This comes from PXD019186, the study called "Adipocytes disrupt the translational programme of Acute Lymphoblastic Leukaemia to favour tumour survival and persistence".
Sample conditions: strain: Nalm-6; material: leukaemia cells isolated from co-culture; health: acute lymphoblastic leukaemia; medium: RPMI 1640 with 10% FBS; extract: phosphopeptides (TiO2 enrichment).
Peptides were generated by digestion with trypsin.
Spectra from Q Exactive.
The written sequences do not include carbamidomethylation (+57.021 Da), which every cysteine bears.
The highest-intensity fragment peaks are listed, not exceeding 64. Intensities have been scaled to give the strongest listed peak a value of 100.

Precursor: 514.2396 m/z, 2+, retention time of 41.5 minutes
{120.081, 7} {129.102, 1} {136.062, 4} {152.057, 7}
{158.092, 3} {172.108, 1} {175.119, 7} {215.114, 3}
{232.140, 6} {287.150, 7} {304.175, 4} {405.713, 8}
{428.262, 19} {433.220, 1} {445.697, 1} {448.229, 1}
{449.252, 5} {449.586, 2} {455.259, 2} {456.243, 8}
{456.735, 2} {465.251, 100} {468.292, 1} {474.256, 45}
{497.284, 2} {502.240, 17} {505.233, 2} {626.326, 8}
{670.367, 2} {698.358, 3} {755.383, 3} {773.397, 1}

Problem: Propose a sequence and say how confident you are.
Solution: FRES[Phospho]PVGR
Match probability: 99%

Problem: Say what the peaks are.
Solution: imm(F) 120.081, y1-17 158.092, y1 175.119, y2-17 215.114, y2 232.140, b2-17 287.150, b2 304.175, y4 428.262, b3 433.220, parent-98(2+) 465.251, y5-98 497.284, b4-98 502.240, parent-18(2+) 505.233, y6-98 626.326, b6-98 698.358, b7-98 755.383